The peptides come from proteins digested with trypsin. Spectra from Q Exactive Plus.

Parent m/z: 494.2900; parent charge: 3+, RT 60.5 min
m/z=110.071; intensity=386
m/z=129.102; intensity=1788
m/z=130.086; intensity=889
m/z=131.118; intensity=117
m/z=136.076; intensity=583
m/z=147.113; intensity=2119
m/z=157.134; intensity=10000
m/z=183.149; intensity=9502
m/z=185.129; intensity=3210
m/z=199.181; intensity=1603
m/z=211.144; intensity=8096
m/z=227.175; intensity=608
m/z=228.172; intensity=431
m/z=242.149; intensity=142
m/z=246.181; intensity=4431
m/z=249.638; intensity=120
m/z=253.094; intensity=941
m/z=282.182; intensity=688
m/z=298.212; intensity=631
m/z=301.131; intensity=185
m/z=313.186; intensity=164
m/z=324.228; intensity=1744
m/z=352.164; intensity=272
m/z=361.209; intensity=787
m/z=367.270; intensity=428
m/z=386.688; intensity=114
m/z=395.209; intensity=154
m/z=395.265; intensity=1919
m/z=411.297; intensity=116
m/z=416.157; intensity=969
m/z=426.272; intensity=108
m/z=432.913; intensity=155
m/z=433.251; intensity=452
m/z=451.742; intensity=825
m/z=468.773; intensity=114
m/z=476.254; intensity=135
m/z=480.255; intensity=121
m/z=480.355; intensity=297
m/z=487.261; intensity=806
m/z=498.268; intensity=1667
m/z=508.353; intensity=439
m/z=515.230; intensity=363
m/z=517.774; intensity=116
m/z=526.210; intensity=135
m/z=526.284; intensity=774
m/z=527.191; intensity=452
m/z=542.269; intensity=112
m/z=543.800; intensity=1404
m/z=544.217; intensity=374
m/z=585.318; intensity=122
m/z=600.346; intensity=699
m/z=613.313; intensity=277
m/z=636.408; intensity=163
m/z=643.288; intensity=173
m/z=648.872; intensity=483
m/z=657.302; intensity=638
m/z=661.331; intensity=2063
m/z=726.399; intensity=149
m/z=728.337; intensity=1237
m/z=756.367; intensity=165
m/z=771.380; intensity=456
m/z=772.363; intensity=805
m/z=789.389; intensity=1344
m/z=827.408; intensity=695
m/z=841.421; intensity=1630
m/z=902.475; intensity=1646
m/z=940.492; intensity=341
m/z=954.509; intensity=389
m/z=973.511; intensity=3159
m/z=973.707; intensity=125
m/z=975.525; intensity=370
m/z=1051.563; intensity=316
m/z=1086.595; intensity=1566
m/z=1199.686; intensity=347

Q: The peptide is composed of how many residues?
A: 13 amino acid residues.

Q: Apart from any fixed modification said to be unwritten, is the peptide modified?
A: No, there is none to report.

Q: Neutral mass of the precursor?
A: 1479.848 Da. Working: subtract the proton mass 1.00728 from the m/z, then multiply by 3.

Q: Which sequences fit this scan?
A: ALPLIALQYHDVK (very strong)

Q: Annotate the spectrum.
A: 147.113 y1 | 246.181 y2 | 361.209 y3 | 498.268 y4 | 249.638 y4^2 | 661.331 y5 | 789.389 y6 | 902.475 y7 | 451.742 y7^2 | 973.511 y8 | 487.261 y8^2 | 1086.595 y9 | 543.800 y9^2 | 1199.686 y10 | 600.346 y10^2 | 648.872 y11^2 | 432.913 y11^3 | 185.129 b2 | 282.182 b3 | 395.265 b4 | 508.353 b5 | 129.102 y1-18 | 130.086 y1-17 | 228.172 y2-18 | 480.255 y4-18 | 771.380 y6-18 | 772.363 y6-17 | 386.688 y6-17^2 | 157.134 a2 | 367.270 a4 | 480.355 a5 | 183.149 internal LP-28 | 199.181 internal LI-28 | 211.144 internal LP | 227.175 internal LI | 242.149 internal LQ | 253.094 internal HD | 298.212 internal LIA | 301.131 internal YH | 313.186 internal ALQ | 324.228 internal LPL | 352.164 internal HDV | 411.297 internal LIAL | 416.157 internal YHD | 426.272 internal IALQ | 476.254 internal ALQY | 542.269 internal LQYH | 544.217 internal QYHD | 636.408 internal PLIALQ | 110.071 immonium H | 136.076 immonium Y